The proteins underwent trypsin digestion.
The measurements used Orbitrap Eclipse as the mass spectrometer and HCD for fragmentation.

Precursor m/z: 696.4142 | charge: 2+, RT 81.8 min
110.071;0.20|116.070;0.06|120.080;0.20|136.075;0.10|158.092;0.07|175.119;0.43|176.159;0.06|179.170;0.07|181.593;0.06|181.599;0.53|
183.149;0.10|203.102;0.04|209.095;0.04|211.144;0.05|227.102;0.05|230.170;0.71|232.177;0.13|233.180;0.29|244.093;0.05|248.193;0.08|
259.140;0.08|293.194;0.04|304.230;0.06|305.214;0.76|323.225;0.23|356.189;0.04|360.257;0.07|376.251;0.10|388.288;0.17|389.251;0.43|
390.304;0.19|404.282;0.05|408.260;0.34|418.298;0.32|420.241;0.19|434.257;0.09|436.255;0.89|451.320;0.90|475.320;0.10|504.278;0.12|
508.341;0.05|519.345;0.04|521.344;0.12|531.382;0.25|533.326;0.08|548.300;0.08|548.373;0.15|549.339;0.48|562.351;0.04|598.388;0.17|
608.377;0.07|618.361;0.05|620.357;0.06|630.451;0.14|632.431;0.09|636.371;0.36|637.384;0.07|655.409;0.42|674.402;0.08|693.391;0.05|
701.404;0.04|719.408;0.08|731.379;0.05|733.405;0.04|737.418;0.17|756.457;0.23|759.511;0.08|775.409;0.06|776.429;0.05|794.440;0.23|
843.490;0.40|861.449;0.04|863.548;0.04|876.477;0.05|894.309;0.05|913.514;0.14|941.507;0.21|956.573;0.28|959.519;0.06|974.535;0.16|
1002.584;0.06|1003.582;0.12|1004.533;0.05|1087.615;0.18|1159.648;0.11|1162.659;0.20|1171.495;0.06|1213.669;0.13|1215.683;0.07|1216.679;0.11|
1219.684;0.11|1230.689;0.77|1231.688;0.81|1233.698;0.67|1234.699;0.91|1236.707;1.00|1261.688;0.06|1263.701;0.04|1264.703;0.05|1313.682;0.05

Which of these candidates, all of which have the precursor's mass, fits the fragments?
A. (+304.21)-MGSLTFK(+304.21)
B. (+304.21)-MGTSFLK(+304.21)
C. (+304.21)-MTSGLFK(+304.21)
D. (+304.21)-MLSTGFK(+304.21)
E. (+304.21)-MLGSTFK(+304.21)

Option D. b and y ions matched: 7 for A, 4 for B, 6 for C, 12 for D and 9 for E.

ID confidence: 0.99
Interpreted peaks:
120.080  imm(F)
305.214  tag ion
408.260  a1
436.255  b1
451.320  y1
521.344  a2
549.339  b2
598.388  y2
608.377  a3
618.361  b3-H2O
636.371  b3
637.384  b3 isotope
655.409  y3
719.408  b4-H2O
737.418  b4
756.457  y4
776.429  b5-H2O
794.440  b5
843.490  y5
913.514  a6
941.507  b6
956.573  y6